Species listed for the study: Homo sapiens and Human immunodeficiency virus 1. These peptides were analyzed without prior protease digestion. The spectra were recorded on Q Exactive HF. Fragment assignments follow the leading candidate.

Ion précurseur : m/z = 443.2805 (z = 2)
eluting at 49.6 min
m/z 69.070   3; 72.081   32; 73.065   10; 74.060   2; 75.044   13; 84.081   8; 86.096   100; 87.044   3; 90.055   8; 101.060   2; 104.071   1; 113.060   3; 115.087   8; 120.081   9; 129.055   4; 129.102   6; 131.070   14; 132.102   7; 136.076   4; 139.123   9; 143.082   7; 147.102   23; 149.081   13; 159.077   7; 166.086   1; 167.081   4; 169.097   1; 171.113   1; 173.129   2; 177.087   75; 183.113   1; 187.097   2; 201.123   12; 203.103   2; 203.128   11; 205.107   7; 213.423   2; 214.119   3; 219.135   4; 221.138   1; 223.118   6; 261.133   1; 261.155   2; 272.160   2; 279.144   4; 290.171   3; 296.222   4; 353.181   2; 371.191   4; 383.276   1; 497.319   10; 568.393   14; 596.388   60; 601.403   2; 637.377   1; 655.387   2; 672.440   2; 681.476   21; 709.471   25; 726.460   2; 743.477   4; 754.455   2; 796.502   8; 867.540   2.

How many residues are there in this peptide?
Its length is 9 residues.

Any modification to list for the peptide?
No, none to report.

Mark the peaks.
86.096 is immonium L/I, 177.087 is y2, 596.388 is b6, 72.081 is immonium V, 709.471 is b7, 681.476 is a7, 568.393 is a6, 201.123 is int IS, 497.319 is b5, 90.055 is y1, 796.502 is b8, 159.077 is y2-H2O, 290.171 is y3, 214.119 is int GGV, 173.129 is int IS-CO, 272.160 is y3-H2O, 383.276 is b3, 183.113 is int IS-H2O, 171.113 is int LG

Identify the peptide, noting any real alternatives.
RILGGVISA
Estimated probability: 98%

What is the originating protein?
Calpain small subunit 1 (CAPNS1, P04632, Homo sapiens), residues 60 to 68.

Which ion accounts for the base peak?
Assignment for m/z 86.096: immonium L/I, i.e. the immonium ion of leucine or isoleucine.

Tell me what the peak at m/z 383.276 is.
The peak at m/z 383.276 is the ion b3, which here means the first 3 residues (RIL), charge 1+.